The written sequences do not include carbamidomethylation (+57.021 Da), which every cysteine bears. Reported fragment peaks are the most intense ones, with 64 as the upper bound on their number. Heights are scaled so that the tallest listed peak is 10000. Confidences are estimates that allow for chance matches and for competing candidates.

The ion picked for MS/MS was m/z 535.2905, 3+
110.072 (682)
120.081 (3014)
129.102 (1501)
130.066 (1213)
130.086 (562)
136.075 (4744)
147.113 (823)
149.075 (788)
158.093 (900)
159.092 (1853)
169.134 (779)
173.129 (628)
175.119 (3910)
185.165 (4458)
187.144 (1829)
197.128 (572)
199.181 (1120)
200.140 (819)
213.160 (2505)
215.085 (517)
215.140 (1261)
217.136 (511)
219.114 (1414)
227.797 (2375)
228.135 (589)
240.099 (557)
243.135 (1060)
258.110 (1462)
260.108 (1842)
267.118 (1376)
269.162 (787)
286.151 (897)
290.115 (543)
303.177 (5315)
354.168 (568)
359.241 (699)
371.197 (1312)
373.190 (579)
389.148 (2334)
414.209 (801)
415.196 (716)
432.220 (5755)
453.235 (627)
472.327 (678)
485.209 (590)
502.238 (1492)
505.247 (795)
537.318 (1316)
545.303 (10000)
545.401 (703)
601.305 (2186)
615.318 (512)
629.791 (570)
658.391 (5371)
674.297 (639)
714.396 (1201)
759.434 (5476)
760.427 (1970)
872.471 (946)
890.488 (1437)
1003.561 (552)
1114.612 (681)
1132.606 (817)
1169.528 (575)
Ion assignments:
m/z 175.119: y1
m/z 303.177: y2
m/z 432.220: y3
m/z 545.303: y4
m/z 658.391: y5
m/z 759.434: y6
m/z 890.488: y7
m/z 1003.561: y8
m/z 1132.606: y9
m/z 213.160: b2
m/z 601.305: b5
m/z 714.396: b6
m/z 158.093: y1-17
m/z 286.151: y2-17
m/z 414.209: y3-18
m/z 415.196: y3-17
m/z 872.471: y7-18
m/z 1114.612: y9-18
m/z 185.165: a2
m/z 187.144: internal TL-28
m/z 197.128: internal TL-18
m/z 215.140: internal TL
m/z 240.099: internal QE-18
m/z 243.135: internal EL
m/z 258.110: internal QE
m/z 260.108: internal MQ
m/z 373.190: internal LMQ
m/z 389.148: internal MQE
Top candidate: VLMQELMTLIEQR
Estimated confidence: 0.99
Elemental formula: C69H122N18O21S2 | Calculated mass: 1602.8473 Da | Precursor error: +1.5 ppm | Explained intensity: 62% | Bond coverage: 10 of 12 | Source protein: MICAL-like protein 1 (Micall1, Q8BGT6) | Measured neutral mass: 1602.850 Da

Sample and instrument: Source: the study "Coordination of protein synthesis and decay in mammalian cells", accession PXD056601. Biological source: Mus musculus. Digestion protease: trypsin. Spectra from Orbitrap Exploris 480, fragmentation method HCD.